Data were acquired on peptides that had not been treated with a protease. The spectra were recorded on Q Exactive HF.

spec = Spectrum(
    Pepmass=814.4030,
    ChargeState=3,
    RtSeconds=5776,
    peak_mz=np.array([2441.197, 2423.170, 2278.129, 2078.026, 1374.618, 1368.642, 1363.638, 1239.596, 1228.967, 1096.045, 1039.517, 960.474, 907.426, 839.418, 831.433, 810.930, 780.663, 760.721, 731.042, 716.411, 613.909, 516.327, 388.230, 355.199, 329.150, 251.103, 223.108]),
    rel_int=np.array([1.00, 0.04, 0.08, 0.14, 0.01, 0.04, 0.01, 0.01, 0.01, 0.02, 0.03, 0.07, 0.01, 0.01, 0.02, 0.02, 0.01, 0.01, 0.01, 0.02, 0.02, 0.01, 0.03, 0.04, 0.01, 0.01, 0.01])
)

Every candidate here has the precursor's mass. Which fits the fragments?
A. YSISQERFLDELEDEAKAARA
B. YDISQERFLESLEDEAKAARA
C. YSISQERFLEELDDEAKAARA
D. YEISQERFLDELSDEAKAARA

The peptide is YSISQERFLDELEDEAKAARA (A). The matched b and y ions number 12 for A, 7 for B, 9 for C and 5 for D.

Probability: 0.99
Peak labels: 388.230 is y4 | 516.327 is y5 +K | 716.411 is y7 +EA | 831.433 is y8 +D | 960.474 is y9 +E | 2078.026 is y18 | 1039.517 is y18²⁺ | 1096.045 is y19²⁺ +I | 731.042 is y19³⁺ | 2278.129 is y20 +S | 251.103 is b2 +YS | 1239.596 is b10 | 1368.642 is b11 +E | 223.108 is a2 | 2441.197 is p